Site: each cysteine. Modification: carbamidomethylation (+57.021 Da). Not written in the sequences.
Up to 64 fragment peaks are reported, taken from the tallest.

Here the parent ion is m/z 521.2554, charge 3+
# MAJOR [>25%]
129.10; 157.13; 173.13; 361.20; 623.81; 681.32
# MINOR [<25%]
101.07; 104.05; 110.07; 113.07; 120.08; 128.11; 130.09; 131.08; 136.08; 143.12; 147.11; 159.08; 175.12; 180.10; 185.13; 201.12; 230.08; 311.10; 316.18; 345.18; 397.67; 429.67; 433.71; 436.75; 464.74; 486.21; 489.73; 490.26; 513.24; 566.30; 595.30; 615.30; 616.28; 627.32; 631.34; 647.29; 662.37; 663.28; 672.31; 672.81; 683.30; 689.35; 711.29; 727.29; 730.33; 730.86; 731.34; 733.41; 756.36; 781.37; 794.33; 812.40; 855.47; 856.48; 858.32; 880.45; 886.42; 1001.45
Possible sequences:
  TVDGPSMKDWRGGR (fairly confident)
PTMs: none
Chemical formula: C65H104N22O21S
Monoisotopic mass: 1560.7467 Da
Precursor mass error: -1.5 ppm
Explained intensity: 44%
Precursor neutral mass: 1560.744 Da
Residues the ladder does not order: P5-D9, W10-G13
Peak labels: [(175.12, "y1"), (631.34, "y5"), (316.18, "y5++"), (595.30, "y10++"), (623.81, "y11++"), (681.32, "y12++"), (730.86, "y13++"), (201.12, "b2"), (615.30, "y11-NH3++"), (672.31, "y12-H2O++"), (672.81, "y12-NH3++"), (173.13, "a2"), (104.05, "imm. M")]

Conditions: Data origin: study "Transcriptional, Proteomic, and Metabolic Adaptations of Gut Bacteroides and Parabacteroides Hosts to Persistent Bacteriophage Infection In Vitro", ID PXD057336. Enzyme: trypsin. How were the spectra acquired? On Orbitrap Exploris 480, using HCD.